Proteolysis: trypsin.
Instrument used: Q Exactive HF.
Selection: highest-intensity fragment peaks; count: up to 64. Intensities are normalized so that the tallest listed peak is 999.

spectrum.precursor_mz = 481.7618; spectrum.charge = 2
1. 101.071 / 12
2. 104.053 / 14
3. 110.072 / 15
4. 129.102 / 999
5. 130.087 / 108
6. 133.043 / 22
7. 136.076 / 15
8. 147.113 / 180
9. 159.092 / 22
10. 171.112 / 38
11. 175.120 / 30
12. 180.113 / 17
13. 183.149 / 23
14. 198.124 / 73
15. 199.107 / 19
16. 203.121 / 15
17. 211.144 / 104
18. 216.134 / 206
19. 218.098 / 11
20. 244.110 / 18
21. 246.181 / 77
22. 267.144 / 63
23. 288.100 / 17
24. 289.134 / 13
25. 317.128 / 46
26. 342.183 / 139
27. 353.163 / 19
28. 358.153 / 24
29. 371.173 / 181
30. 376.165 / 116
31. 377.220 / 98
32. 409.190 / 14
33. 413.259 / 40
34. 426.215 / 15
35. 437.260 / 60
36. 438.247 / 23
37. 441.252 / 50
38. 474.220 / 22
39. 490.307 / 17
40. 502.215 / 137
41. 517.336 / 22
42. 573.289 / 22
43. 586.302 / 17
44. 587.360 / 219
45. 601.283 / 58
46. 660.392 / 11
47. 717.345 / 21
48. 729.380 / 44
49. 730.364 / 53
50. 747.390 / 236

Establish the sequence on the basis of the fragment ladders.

From precursor m/z 481.7618 and charge 2+, the neutral mass comes to 961.509 Da.

The y ladder begins at 19.018 (water plus a proton) and is read from the C-terminus:
y1 147.113: +128.095 = K
y2 246.181: +99.068 = V
y3 377.220: +131.039 = M
y4 490.307: +113.087 = L/I
y5 587.360: +97.053 = P
y6 747.390: +160.030 = C(+57.02)
Mass difference, last y ion to MH+: 215.13 = maybe K + S; order not shown

b-ion series, N-terminus onward, starting at 1.007 (a proton):
b2 216.134: +215.127 = maybe K + S; order not shown
b3 376.165: +160.031 = C(+57.02)
b5 586.302: +210.137 = maybe L/I + P; order not shown
b6 717.345: +131.043 = M
Gap between the last b ion and the whole peptide (MH+, less water): 227.16 = maybe K + V; order not shown

What the steps support is [215.127]C[Carbamidomethyl]PLMVK; they leave the rest open. I and L are not distinguished.

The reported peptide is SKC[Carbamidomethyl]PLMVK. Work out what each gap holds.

215.127 Da is SK, whose residues add up to 215.127.
Whole peptide: calculated 961.509 Da, measured 961.509.

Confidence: almost certain
Interpreted peaks: 104.053 [imm M], 129.102 [y1-18], 130.087 [y1-17], 133.043 [imm C(cam)], 147.113 [y1], 198.124 [b2-18], 199.107 [b2-17], 216.134 [b2], 246.181 [y2], 342.183 [internal PLM], 358.153 [b3-18], 371.173 [internal C[Carbamidomethyl]PL], 376.165 [b3], 377.220 [y3], 438.247 [y7^2], 441.252 [internal PLMV], 490.307 [y4], 502.215 [internal C[Carbamidomethyl]PLM], 586.302 [b5], 587.360 [y5], 717.345 [b6], 730.364 [y6-17], 747.390 [y6]